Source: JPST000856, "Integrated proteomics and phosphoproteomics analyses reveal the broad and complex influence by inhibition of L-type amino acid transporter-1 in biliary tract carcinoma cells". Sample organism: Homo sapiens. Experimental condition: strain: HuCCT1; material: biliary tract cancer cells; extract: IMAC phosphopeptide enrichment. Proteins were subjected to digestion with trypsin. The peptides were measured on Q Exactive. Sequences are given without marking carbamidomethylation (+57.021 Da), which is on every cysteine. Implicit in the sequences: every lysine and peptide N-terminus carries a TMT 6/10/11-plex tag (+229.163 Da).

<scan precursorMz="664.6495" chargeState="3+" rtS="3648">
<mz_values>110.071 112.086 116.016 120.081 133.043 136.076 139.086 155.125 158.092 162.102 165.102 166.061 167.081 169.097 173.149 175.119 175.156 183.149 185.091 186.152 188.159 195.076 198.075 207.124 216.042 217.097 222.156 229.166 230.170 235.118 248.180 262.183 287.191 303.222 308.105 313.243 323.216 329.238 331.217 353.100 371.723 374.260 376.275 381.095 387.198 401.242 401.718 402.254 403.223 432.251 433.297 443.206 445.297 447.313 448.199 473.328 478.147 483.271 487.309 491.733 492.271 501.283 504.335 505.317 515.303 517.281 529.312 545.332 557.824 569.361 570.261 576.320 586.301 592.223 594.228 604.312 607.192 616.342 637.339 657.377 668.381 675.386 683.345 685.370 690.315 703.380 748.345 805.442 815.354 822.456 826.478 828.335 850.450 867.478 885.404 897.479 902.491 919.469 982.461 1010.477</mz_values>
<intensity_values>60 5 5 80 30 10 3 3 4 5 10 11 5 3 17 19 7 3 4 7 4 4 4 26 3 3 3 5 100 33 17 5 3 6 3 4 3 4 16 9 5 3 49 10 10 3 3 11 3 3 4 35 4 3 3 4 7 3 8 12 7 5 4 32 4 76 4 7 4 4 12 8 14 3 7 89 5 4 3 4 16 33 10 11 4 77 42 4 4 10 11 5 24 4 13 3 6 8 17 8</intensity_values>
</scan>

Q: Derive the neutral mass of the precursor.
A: Neutral mass: 1990.927 Da; formula: (m/z − 1.00728) × 3.

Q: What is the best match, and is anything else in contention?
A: TADSVFCPHY[Phospho]EK (confidence 99%)

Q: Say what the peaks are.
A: 376.275 [y1] | 505.317 [y2] | 748.345 [y3] | 885.404 [y4] | 443.206 [y4++] | 982.461 [y5] | 491.733 [y5++] | 331.217 [b1] | 402.254 [b2] | 517.281 [b3] | 604.312 [b4] | 703.380 [b5] | 850.450 [b6] | 1010.477 [b7] | 487.309 [y2-H2O] | 586.301 [b4-H2O] | 685.370 [b5-H2O] | 303.222 [a1] | 374.260 [a2] | 576.320 [a4] | 675.386 [a5] | 822.456 [a6] | 207.124 [internal-PH-CO] | 235.118 [internal-PH] | 308.105 [internal-FC] | 353.100 [internal-HY[Phospho]-CO] | 381.095 [internal-HY[Phospho]] | 478.147 [internal-PHY[Phospho]] | 607.192 [internal-PHY[Phospho]E] | 110.071 [Imm-H] | 120.081 [Imm-F] | 133.043 [Imm-C(cam)] | 136.076 [Imm-Y] | 216.042 [Imm-Y(ph)] | 230.170 [cleaved tag]

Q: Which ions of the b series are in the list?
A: b1, b2, b3, b4, b5, b6 and b7.

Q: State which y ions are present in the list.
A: y1, y2, y3, y4 and y5.

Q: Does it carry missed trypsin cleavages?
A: Count: 0.

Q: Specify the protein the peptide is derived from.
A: Ephrin-B2 (EFNB2, P52799), residues 295 to 306.